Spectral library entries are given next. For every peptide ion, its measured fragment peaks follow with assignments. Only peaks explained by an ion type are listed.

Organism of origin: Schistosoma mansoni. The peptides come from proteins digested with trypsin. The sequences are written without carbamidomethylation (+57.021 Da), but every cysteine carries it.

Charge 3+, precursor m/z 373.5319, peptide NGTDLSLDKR
84.081		19 immonium K-NH3
86.097		100 immonium L/I
87.056		19 a1
88.040		10 immonium D
144.077		2 a2
173.129		9 LS-CO internal
175.119		18 y1
183.113		2 LS-H2O internal
189.087		3 TD-CO internal
199.072		1 TD-H2O internal
201.123		24 LS internal
217.082		2 TD internal
229.119		5 DL internal
244.130		1 DK internal
256.093		7 b3-NH3
274.104		4 GTD internal
298.139		1 DLS-H2O internal
303.214		51 y2
309.682		7 y5++
316.151		1 DLS internal
401.216		2 y3-NH3
418.242		22 y3
423.740		2 y7++
531.326		13 y4
600.348		3 y5-H2O
618.356		43 y5
731.439		11 y6
846.468		5 y7
Confidence: 0.99

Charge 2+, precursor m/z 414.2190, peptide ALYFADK
84.081		11 immonium K-NH3
86.097		100 immonium L/I
88.040		1 immonium D
120.081		17 immonium F
129.102		17 y1-H2O
130.086		9 y1-NH3
136.076		47 immonium Y
147.113		20 y1
157.133		73 a2
159.076		2 AD-CO internal
185.128		12 b2
187.070		1 AD internal
191.118		2 FA-CO internal
219.113		3 FA internal
244.129		3 y2-H2O
245.112		1 y2-NH3
249.160		4 LY-CO internal
262.139		23 y2
277.154		2 LY internal
283.144		25 YF-CO internal
311.139		14 YF internal
333.176		24 y3
334.139		4 FAD internal
382.174		2 YFA internal
480.245		17 y4
497.201		2 YFAD internal
643.307		6 y5
Confidence: 0.99

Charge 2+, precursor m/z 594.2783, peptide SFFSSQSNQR
84.045		15 immonium Q-NH3
87.056		9 immonium N
112.087		9 immonium R-NH3
120.081		74 immonium F
158.093		6 y1-NH3
175.119		45 y1
207.113		100 a2
235.107		31 b2
504.253		16 y4
719.344		38 y6
806.375		77 y7
953.442		52 y8
Confidence: 0.98

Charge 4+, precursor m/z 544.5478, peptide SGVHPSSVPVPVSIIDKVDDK
244.129		14 b3
262.140		36 y2
266.150		16 SVP-H2O internal
278.153		40 y7+++
284.160		29 SVP internal
342.202		4 IID internal
353.192		9 a4
377.166		8 y3
381.188		30 b4
397.245		4 PVSI internal
476.238		4 y4
565.274		6 b6
604.332		17 y5
614.846		5 y11++
634.295		47 b7-H2O
652.305		47 b7
719.355		25 y6
723.378		10 a8
733.362		41 b8-H2O
751.374		91 b8
832.440		33 y7
1032.561		100 y9
1131.617		13 y10
1228.676		18 y11
Confidence: 0.99

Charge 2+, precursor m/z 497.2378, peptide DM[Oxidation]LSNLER
84.045		39 immonium E-H2O
86.097		100 immonium L/I
87.056		8 immonium N
88.040		16 a1
102.055		50 immonium E
104.053		7 immonium M
112.087		7 immonium R-NH3
175.119		52 y1
199.071		18 b2-CH4SO
263.070		30 b2
514.261		3 y4-NH3
531.288		16 y4
618.320		91 y5
713.395		3 y6-H2O
714.382		4 y6-NH3
731.403		87 y6
Confidence: 0.99